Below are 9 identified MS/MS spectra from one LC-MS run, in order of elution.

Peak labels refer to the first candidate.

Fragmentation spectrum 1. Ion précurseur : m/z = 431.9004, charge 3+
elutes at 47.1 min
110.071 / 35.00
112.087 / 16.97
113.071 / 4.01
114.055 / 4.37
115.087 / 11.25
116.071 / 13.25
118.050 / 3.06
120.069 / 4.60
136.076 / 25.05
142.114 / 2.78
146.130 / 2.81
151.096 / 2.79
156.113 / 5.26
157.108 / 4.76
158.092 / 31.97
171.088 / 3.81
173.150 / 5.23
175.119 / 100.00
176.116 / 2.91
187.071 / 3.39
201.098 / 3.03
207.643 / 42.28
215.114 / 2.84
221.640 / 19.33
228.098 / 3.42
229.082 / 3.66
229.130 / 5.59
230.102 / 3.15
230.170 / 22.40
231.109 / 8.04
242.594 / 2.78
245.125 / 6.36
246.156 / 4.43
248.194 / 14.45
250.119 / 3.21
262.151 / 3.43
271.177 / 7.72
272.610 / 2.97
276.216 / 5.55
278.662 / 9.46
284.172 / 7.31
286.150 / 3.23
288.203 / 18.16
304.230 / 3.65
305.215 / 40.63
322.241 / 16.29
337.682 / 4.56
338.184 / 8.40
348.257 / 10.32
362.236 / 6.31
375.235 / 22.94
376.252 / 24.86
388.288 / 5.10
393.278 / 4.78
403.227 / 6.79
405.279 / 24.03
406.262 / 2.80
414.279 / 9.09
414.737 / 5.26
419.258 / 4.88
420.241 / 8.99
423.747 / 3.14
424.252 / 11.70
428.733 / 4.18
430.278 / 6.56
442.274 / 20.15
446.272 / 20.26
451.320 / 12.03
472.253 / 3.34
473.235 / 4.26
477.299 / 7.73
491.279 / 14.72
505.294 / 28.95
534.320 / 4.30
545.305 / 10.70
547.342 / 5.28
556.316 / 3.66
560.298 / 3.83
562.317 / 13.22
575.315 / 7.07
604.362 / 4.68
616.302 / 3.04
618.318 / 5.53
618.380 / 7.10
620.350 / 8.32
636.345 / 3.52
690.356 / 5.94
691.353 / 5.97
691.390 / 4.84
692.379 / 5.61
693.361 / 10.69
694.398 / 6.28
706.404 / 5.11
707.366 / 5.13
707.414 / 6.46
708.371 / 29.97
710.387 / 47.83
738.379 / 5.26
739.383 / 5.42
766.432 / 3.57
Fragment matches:
y1: 175.119
y2: 288.203
y4: 446.272
y5: 575.315
y6: 738.379
b1: 442.274
b1^2+: 221.640
b2: 556.316
b2^2+: 278.662
y1-18: 157.108
y1-17: 158.092
y2-17: 271.177
a1: 414.279
a3: 691.390
imm. H: 110.071
imm. R-17: 112.087
imm. Y: 136.076
tag ion: 305.215
Possible identities: {"(tmtpro)-HNYEGTLR": "high, 95%"}
Molecular formula: C50[13C]7H89N15[15N]2O17
Intensity explained: 36%
Bond coverage: 6 of 7

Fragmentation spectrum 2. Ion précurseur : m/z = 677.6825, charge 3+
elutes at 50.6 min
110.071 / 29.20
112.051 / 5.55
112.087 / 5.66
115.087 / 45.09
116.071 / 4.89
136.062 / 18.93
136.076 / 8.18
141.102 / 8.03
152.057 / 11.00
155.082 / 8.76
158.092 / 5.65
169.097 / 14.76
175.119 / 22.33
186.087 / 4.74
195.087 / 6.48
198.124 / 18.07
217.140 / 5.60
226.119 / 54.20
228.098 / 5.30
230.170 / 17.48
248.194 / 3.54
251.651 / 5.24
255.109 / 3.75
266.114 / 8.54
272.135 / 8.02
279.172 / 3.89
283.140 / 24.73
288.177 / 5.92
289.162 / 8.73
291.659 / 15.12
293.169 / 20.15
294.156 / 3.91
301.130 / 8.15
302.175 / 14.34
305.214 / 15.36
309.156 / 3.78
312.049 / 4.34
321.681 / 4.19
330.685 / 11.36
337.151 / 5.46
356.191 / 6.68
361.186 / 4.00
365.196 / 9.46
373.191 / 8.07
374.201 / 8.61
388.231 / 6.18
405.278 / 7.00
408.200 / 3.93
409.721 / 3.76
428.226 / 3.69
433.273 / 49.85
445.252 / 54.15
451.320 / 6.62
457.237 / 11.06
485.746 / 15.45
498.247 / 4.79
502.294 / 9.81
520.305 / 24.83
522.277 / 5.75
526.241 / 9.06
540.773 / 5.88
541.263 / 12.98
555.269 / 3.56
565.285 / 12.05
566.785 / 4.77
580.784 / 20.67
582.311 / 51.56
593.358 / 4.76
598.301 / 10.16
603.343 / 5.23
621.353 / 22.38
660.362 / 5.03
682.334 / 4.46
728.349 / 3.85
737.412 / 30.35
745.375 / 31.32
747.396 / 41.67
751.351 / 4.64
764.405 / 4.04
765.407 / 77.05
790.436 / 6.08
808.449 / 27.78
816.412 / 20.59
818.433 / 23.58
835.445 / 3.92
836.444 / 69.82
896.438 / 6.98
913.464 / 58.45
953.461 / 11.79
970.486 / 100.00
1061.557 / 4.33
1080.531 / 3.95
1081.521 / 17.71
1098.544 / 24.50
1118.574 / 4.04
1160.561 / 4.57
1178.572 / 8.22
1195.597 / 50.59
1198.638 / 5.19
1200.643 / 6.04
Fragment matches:
y1: 175.119
y2: 289.162
y3: 388.231
y4: 445.252
y5: 582.311
y5^2+: 291.659
y6: 745.375
y6^2+: 373.191
y7: 816.412
y8: 913.464
y8^2+: 457.237
y9: 970.486
y9^2+: 485.746
y10: 1098.544
y11: 1195.597
y11^2+: 598.301
b1: 433.273
b2: 520.305
b3: 621.353
b5: 765.407
b6: 836.444
b8: 1061.557
b9: 1118.574
y1-17: 158.092
y2-17: 272.135
y4-17: 428.226
y5-17: 565.285
y6-17: 728.349
y8-17: 896.438
y9-17: 953.461
y10-17: 1081.521
y10-17^2+: 541.263
y11-17: 1178.572
b2-18: 502.294
b3-18: 603.343
b4-18: 660.362
b5-18: 747.396
b6-18: 818.433
a1: 405.278
a3: 593.358
a5: 737.412
a6: 808.449
internal AP-28: 141.102
internal GP: 155.082
internal AP: 169.097
internal QG: 186.087
internal HG: 195.087
internal PQ-28: 198.124
internal PQ: 226.119
internal PQG: 283.140
internal HGV: 294.156
internal YH: 301.130
internal HGVN: 408.200
internal PAYHG: 526.241
imm. H: 110.071
imm. R-17: 112.087
imm. Y: 136.076
tag ion: 305.214
Possible identities: {"(tmtpro)-QSTGSAPQGPAYHGVNR": "very high, 99%"}
Molecular formula: C80[13C]7H136N26[15N]2O28
Intensity explained: 78%
Bond coverage: 15 of 16

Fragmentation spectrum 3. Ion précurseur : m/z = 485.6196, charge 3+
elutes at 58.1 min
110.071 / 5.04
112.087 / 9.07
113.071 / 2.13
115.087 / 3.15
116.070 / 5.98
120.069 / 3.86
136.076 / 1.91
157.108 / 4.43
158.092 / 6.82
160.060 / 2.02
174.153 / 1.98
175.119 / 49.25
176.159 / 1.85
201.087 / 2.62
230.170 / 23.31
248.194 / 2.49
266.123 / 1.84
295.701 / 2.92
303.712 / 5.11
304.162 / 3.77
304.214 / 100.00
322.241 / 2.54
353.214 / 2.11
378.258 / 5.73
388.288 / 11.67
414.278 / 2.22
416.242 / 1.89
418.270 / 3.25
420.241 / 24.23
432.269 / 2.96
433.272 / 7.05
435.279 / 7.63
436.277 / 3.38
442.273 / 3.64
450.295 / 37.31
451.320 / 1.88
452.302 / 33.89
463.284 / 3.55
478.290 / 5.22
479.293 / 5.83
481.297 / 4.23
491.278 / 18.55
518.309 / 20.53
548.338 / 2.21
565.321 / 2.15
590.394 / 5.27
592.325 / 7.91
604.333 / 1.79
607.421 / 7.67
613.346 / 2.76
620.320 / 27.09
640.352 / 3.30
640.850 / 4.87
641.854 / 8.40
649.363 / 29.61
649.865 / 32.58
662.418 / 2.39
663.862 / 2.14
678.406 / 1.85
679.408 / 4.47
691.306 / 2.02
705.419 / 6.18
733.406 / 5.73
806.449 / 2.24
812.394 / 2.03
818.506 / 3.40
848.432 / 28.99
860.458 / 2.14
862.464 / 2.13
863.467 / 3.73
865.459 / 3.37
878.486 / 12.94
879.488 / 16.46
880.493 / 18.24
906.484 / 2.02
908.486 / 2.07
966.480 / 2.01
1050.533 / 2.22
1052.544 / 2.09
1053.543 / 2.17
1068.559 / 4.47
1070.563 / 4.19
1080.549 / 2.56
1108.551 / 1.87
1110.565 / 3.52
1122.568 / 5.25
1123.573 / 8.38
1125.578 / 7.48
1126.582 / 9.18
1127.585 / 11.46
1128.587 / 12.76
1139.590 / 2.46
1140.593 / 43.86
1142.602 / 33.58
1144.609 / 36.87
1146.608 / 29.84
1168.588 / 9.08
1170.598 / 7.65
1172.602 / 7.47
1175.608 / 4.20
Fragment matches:
y1: 175.119
y2: 607.421
y2^2+: 304.214
y4^2+: 418.270
y6^2+: 518.309
b1: 420.241
b2: 491.278
b3: 620.320
b4: 733.406
b5: 848.432
y1-18: 157.108
y1-17: 158.092
y2-17: 590.394
y2-17^2+: 295.701
y3-17: 705.419
y3-17^2+: 353.214
y4-17: 818.506
a2: 463.284
a3: 592.325
imm. R-17: 112.087
Possible identities: {"(tmtpro)-DAELDK(tmtpro)R": "very high, 99%"}
Molecular formula: C50[13C]14H109N13[15N]4O20
Intensity explained: 35%
Bond coverage: 6 of 6

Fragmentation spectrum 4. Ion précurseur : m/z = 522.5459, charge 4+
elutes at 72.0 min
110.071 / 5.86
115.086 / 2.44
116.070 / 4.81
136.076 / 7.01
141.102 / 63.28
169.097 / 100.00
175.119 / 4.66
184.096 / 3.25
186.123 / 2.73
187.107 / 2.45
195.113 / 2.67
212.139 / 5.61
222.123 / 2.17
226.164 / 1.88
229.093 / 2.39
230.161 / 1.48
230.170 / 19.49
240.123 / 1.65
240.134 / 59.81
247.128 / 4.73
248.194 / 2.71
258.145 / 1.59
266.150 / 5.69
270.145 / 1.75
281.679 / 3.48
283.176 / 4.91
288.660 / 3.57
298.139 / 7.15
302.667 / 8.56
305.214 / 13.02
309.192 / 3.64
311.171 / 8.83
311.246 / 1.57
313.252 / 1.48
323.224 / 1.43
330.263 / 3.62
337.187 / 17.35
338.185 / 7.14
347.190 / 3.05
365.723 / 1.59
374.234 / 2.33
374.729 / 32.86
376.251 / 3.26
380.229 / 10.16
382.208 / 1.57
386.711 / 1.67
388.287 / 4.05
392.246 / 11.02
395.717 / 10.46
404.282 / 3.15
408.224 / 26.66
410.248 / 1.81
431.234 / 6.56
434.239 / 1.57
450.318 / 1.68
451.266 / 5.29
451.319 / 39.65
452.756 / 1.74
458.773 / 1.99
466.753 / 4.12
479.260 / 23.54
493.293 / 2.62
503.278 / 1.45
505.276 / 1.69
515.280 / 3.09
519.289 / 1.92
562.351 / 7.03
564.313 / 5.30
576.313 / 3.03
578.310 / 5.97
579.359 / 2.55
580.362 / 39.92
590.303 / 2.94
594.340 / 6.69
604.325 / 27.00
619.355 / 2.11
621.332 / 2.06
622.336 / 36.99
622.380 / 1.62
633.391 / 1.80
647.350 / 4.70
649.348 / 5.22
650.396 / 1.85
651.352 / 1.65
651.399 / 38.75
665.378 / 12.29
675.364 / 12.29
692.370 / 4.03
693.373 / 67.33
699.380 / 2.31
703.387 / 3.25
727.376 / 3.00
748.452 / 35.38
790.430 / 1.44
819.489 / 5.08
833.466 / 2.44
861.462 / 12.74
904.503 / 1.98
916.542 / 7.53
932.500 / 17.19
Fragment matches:
y1: 451.319
y1^2+: 226.164
y2: 580.362
y3: 651.399
y4: 748.452
y4^2+: 374.729
y5: 819.489
y5^2+: 410.248
y6: 916.542
y6^2+: 458.773
b1: 392.246
b3: 622.336
b4: 693.373
b5: 790.430
b6: 861.462
b7: 932.500
y2-18: 562.351
y2-18^2+: 281.679
y3-18: 633.391
y4-18^2+: 365.723
b2-18: 503.278
b3-18: 604.325
b4-18: 675.364
a2: 493.293
a3: 594.340
a4: 665.378
a6: 833.466
a7: 904.503
internal AP-28: 141.102
internal AP: 169.097
internal APA: 240.134
internal PAP: 266.150
internal TAP: 270.145
internal PAE: 298.139
internal APAA: 311.171
internal PAAP: 337.187
internal PAAPA: 408.224
internal PAAPAA: 479.260
internal PAAPAP: 505.276
tag ion: 305.214
Possible identities: {"(tmtpro)-SETAPAAPAAPAPAEK(tmtpro)": "very high, 99%"}
Molecular formula: C80[13C]14H153N19[15N]4O29
Intensity explained: 77%
Bond coverage: 12 of 15

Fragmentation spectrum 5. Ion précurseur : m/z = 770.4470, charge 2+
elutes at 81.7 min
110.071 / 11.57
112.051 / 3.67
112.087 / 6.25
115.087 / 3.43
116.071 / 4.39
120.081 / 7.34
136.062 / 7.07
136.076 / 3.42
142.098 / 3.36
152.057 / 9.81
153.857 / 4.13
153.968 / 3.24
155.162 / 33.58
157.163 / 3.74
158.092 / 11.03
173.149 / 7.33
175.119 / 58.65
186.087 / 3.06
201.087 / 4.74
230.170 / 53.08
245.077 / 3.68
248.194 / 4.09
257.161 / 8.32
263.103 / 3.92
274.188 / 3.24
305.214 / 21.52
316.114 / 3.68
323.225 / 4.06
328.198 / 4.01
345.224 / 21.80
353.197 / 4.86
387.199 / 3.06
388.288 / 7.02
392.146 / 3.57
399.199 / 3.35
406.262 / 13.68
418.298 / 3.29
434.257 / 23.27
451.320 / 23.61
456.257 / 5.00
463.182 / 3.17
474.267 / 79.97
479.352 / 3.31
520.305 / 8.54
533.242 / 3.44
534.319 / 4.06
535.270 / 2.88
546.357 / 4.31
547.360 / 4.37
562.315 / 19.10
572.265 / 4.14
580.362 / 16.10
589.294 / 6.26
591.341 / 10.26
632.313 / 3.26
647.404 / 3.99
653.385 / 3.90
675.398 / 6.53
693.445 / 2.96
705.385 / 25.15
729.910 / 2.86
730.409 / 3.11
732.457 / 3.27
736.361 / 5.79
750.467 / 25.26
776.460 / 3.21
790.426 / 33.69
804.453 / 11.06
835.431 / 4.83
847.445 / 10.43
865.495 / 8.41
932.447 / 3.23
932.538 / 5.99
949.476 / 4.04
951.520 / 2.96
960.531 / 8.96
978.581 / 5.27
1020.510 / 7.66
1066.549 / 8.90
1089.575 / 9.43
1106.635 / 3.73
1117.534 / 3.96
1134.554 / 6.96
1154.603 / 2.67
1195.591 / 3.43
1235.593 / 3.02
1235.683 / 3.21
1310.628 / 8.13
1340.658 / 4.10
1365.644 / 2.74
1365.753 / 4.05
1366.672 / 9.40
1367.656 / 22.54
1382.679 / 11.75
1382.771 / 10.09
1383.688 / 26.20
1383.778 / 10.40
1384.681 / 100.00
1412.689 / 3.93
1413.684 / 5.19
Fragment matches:
y1: 451.320
y2: 580.362
y3: 693.445
y4: 750.467
y5: 865.495
y6: 978.581
y7: 1106.635
b1: 434.257
b2: 562.315
b3: 675.398
b4: 790.426
b5: 847.445
b6: 960.531
b7: 1089.575
y4-18: 732.457
a1: 406.262
a2: 534.319
a3: 647.404
a6: 932.538
tag ion: 305.214
Possible identities: {"(tmtpro)-EQLDGLEK(tmtpro)": "very high, 99%"}
Molecular formula: C55[13C]14H116N12[15N]4O22
Intensity explained: 24%
Bond coverage: 7 of 7
Another precursor seems to contribute: (tmtpro)-TNANVFDEAVR [z=2] - y1 175.119, y2 274.188, y3 345.224, y4 474.267, b2 520.305, y5 589.294, b3 591.341, b4 705.385, y6 736.361, b5 804.453, y7 835.431, y8 949.476, b6 951.520, y9 1020.510, b7 1066.549, y10 1134.554, b8 1195.591

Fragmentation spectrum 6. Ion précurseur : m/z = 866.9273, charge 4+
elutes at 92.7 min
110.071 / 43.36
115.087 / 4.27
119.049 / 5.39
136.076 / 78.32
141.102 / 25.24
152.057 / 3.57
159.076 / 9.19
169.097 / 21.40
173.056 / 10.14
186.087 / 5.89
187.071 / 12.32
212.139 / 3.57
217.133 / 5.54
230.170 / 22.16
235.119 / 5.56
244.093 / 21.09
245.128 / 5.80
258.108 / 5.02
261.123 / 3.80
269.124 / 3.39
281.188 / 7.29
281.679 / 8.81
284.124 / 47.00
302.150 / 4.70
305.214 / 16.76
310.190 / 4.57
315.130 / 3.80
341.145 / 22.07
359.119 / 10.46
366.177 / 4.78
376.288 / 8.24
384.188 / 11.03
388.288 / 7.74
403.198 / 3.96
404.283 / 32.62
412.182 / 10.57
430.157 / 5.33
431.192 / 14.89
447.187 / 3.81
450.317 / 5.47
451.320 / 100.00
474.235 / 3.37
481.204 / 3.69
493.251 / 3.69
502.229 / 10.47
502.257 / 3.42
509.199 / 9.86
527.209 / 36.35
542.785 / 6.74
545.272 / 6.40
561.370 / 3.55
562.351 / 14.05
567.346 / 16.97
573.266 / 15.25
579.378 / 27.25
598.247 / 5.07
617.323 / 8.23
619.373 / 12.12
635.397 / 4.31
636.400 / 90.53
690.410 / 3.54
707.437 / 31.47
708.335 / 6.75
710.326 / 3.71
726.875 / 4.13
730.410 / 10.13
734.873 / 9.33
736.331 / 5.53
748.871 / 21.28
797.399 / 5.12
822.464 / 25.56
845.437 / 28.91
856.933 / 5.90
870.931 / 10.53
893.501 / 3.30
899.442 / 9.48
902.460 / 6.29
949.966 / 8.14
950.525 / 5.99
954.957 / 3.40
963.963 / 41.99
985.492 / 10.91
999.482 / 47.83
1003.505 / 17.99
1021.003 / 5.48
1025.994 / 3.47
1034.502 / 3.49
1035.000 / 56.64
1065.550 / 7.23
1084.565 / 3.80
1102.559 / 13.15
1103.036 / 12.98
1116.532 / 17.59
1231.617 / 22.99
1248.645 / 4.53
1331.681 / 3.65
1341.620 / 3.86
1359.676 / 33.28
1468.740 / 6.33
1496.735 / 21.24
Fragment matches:
y1: 451.320
y2: 579.378
y3: 636.400
y4: 707.437
y5: 822.464
y6: 893.501
y7: 950.525
y8: 1065.550
y10^2+: 617.323
b1: 404.283
b2: 567.346
b3: 730.410
b4: 845.437
b5: 902.460
b6: 1003.505
b8: 1231.617
b9: 1359.676
b10: 1496.735
b10^2+: 748.871
b11^2+: 797.399
b12^2+: 870.931
b13^2+: 899.442
b14^2+: 963.963
b15^2+: 999.482
b16^2+: 1035.000
b17^2+: 1116.532
y2-18: 561.370
y2-17: 562.351
y2-17^2+: 281.679
y3-17: 619.373
y3-17^2+: 310.190
y4-17: 690.410
b6-18: 985.492
b7-18: 1084.565
b14-18^2+: 954.957
b16-18^2+: 1025.994
a1: 376.288
a9: 1331.681
a10: 1468.740
internal PA-28: 141.102
internal GT: 159.076
internal PA: 169.097
internal DG: 173.056
internal GQ: 186.087
internal GE: 187.071
internal PF-28: 217.133
internal HP: 235.119
internal ADG: 244.093
internal PF: 245.128
internal EQ: 258.108
internal YP: 261.123
internal PAD: 284.124
internal PFG: 302.150
internal ADGA: 315.130
internal PADG: 341.145
internal DGAD: 359.119
internal AAYP: 403.198
internal PADGA: 412.182
internal PFGE: 431.192
internal YPAD: 447.187
internal PFGEA: 502.229
internal PADGAD: 527.209
internal PFGEAA: 573.266
imm. H: 110.071
imm. Y: 136.076
tag ion: 305.214
Possible identities: {"(tmtpro)-VYYDGTVEQHPFGEAAYPADGADAGQK(tmtpro)": "very high, 99%"}
Molecular formula: C143[13C]14H228N34[15N]4O50
Intensity explained: 85%
Bond coverage: 24 of 26

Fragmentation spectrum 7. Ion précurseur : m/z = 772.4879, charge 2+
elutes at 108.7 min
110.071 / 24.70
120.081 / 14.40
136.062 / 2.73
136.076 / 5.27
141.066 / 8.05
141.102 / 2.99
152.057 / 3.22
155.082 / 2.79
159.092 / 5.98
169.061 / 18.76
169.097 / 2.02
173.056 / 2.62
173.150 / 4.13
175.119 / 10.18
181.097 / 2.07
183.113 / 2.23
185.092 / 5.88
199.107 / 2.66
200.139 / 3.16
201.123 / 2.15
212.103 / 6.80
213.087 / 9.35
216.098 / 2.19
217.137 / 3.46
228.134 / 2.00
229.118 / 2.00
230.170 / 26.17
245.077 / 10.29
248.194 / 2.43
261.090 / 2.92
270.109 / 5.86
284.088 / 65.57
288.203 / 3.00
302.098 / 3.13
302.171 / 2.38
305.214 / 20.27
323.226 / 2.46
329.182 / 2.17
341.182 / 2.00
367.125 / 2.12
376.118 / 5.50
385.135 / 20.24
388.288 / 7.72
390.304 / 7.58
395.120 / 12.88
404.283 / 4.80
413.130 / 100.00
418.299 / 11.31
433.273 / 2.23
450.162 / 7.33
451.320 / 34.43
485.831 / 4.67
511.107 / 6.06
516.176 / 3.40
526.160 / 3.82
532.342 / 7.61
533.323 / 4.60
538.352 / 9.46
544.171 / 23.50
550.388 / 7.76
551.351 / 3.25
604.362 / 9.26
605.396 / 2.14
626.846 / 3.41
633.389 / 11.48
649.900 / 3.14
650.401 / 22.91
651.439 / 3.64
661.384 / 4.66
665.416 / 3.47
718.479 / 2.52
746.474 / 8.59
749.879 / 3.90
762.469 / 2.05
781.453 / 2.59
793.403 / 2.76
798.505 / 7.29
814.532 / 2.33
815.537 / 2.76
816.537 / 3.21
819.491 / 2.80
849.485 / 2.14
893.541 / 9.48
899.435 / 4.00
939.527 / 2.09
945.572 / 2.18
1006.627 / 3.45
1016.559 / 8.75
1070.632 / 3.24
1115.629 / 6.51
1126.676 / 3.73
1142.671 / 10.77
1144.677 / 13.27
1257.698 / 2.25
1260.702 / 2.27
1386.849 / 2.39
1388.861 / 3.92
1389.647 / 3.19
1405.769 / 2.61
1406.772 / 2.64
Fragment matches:
y1: 451.320
y2: 538.352
y3: 651.439
y4: 798.505
y7: 1126.676
b1: 418.299
b2: 532.342
b3: 633.389
b4: 746.474
b5: 893.541
b6: 1006.627
a1: 390.304
a3: 605.396
a4: 718.479
imm. F: 120.081
tag ion: 305.214
Possible identities: {"(tmtpro)-INTIFISK(tmtpro)": "very high, 98%"}
Molecular formula: C60[13C]14H124N12[15N]4O18
Intensity explained: 20%
Bond coverage: 7 of 7
Another precursor seems to contribute: (tmtpro)-VEAPSLDVHMDSPDINIEGPDVK(tmtpro) [z=4] - b2 533.323, y2 550.388, b3 604.362, y3 665.416, y4 762.469, y5 819.491, b7 1016.559, b8 1115.629

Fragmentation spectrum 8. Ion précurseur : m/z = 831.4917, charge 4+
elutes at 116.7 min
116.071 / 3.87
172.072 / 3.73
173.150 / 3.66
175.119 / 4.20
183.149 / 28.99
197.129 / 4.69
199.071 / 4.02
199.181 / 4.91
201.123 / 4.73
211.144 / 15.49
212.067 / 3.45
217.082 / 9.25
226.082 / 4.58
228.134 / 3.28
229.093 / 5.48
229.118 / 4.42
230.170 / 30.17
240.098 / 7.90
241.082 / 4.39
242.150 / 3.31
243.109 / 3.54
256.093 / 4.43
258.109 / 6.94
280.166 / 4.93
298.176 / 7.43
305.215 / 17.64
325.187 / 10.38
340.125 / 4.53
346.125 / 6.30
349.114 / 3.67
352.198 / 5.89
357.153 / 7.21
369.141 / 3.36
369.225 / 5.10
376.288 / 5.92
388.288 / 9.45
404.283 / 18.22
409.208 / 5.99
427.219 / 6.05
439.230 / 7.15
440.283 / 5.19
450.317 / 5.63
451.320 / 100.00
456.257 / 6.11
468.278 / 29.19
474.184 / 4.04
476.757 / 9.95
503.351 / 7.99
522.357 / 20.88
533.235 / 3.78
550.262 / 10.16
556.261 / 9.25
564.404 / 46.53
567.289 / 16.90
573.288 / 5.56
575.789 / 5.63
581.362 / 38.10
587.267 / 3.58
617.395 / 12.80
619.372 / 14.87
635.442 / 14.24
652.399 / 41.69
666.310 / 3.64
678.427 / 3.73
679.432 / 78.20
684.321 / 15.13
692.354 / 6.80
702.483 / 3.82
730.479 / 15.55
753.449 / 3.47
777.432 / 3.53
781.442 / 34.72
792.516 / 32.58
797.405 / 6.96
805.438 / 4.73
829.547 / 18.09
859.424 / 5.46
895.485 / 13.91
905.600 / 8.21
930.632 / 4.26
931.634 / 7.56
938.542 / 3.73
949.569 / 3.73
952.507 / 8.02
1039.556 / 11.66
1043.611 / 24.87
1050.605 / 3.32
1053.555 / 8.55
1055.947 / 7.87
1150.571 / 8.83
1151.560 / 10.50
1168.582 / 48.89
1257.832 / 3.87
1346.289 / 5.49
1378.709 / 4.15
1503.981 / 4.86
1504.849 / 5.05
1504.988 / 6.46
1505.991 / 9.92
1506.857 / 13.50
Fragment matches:
y1: 175.119
y3: 369.225
y4: 456.257
y10: 1039.556
y17^2+: 938.542
y19^2+: 1043.611
y23^3+: 949.569
b4: 692.354
b5: 805.438
b6^2+: 619.372
y3-17: 352.198
y4-17: 439.230
tag ion: 305.215
Possible identities: {"(tmtpro)-GDTNIK(tmtpro)PILQVINIRPITTGNSPPR": "high, 90%"}
Molecular formula: C135[13C]14H254N38[15N]4O42
Intensity explained: 10%
Bond coverage: 9 of 24
Another precursor seems to contribute: (tmtpro)-VVNIVPVIAK(tmtpro) [z=2] - y1 451.320, b2 503.351, y2 522.357, b3 617.395, y3 635.442, b4 730.479, b5 829.547, y6 930.632

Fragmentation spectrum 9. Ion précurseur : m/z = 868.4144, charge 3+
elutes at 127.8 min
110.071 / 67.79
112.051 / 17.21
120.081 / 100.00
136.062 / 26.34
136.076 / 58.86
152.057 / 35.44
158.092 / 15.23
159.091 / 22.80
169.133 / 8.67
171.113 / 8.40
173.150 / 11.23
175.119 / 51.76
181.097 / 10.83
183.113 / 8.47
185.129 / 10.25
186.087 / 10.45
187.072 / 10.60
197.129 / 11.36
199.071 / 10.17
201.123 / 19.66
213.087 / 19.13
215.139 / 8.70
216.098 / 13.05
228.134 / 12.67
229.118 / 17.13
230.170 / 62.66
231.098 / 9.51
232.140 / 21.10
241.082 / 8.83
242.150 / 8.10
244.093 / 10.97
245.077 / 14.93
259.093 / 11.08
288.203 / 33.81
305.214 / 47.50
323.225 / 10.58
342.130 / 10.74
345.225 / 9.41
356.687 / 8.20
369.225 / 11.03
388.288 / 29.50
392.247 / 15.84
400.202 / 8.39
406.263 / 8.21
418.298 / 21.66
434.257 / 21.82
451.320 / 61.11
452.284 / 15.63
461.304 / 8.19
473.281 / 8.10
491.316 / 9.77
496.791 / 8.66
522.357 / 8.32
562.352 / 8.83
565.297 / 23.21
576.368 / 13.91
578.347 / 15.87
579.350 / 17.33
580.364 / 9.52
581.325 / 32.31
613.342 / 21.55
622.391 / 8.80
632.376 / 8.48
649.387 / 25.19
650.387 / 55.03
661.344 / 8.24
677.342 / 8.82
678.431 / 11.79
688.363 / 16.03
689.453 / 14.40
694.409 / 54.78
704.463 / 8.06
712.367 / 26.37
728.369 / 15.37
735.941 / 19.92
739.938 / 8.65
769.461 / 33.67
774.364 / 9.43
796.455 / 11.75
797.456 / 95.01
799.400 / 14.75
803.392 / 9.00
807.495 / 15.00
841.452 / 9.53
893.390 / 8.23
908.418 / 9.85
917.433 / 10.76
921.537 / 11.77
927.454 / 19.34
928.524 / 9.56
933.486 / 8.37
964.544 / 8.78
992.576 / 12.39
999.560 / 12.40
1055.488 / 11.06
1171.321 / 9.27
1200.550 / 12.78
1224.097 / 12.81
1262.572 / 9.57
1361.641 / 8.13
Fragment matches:
y1: 175.119
y2: 232.140
y3: 345.225
y5: 473.281
y7: 677.342
b1: 434.257
b2: 565.297
b3: 712.367
b4: 799.400
b5: 927.454
y1-17: 158.092
y7-64: 613.342
y8-64: 728.369
y8-18: 774.364
y9-64: 841.452
y12-64: 1200.550
a1: 406.263
imm. F: 120.081
tag ion: 305.214
Possible identities: {"(tmtpro)-EMFSQLADLDDELDGM(ox)GAIGR": "very high, 99%"}
Molecular formula: C103[13C]7H176N26[15N]2O40S2
Intensity explained: 23%
Bond coverage: 10 of 20

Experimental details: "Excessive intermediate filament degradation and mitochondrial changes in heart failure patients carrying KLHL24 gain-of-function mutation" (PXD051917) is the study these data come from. Sample origin: Homo sapiens. The study asks how a gain-of-function mutation in the ubiquitin ligase adaptor KLHL24 causes heart failure. It compares patient-derived induced pluripotent stem cell cardiomyocytes carrying the mutation with gene-repaired isogenic controls by TMT proteomics, and patient left ventricle tissue with control tissue by label-free proteomics. Digestion was done with trypsin. The instrument was Orbitrap Exploris 480, and the fragmentation method was HCD.